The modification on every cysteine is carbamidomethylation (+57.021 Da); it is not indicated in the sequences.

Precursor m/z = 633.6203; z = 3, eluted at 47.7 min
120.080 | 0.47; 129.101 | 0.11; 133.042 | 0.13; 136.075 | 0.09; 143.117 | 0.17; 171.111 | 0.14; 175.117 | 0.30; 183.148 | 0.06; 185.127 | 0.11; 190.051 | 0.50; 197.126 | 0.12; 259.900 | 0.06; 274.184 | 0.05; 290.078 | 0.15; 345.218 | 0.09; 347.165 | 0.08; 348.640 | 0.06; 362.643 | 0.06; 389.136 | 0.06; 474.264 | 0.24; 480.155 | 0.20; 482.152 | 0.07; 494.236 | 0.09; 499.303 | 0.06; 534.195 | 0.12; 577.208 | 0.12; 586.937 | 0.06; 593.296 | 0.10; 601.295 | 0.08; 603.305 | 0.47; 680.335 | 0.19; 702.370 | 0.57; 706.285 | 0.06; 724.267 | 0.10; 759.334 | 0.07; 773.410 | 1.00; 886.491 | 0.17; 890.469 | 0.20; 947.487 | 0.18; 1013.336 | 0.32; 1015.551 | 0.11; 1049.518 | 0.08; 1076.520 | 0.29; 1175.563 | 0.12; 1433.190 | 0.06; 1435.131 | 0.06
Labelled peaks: 175.117 [y1+ +R]; 274.184 [y2+ +V]; 345.218 [y3+ +A]; 474.264 [y4+ +E]; 603.305 [y5+ +E]; 702.370 [y6+ +V]; 773.410 [y7+ +A]; 886.491 [y8+ +I]; 1175.563 [y10+ +CE]; 480.155 [b4+]; 577.208 [b5+ +P]; 724.267 [b6+ +F]; 1013.336 [b8+ +CE]; 143.117 [int(AV-CO)]; 171.111 [int(AV)]; 185.127 [int(IA)]; 290.078 [int(CE)]; 534.195 [int(PFCE)]; 120.080 [immonium F]; 133.042 [immonium C(cam)]
Rank 1: M(ox)SMNPFCEIAVEEAVR
Estimated confidence: likely, 65%
Could also be: MSM(ox)NPFCEIAVEEAVR - unlikely, 35%

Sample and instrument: Protease: trypsin. Recorded with HCD fragmentation (instrument: Orbitrap Exploris 480).